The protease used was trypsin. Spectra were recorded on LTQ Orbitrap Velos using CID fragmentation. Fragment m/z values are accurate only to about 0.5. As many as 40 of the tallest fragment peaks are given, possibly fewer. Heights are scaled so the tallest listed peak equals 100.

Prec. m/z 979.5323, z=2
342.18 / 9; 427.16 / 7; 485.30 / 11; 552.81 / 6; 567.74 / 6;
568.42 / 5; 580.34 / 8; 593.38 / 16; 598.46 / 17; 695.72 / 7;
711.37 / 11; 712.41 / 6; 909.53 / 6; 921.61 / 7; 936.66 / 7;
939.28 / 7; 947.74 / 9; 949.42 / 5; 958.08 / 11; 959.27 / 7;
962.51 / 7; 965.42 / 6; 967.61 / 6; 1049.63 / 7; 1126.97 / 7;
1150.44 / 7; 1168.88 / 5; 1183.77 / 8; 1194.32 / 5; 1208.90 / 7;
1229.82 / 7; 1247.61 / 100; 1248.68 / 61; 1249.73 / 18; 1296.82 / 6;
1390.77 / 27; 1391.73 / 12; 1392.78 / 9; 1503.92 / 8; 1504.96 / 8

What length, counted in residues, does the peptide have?
A total of 17 residues.

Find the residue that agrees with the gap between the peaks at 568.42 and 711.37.
Taking the difference yields 142.95, in agreement with glutamate (E) with methylation, residue mass 143.06.

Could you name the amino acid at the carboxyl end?
Lysine (K).

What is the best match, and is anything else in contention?
LIDILE[Methyl]PTQQTVDALM[Oxidation]K
Chance of being right: 90%

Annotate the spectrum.
- y5, 593.38
- y8, 921.61
- y9, 1049.63
- y11, 1247.61
- y12, 1390.77
- y13, 1503.92
- b3, 342.18
- b5, 568.42
- b6, 711.37
- b8, 909.53
- y11-H2O, 1229.82
- b6+i, 712.41
- y11+i, 1248.68
- y12+i, 1391.73
- y13+i, 1504.96

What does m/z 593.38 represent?
m/z 593.38 corresponds to y5, i.e. the last 5 residues (DALMK), charge 1+.

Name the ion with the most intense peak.
m/z 1247.61, ion y11, the last 11 residues (PTQQTVDALMK), charge 1+.

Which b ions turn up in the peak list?
b3, b5, b6 and b8.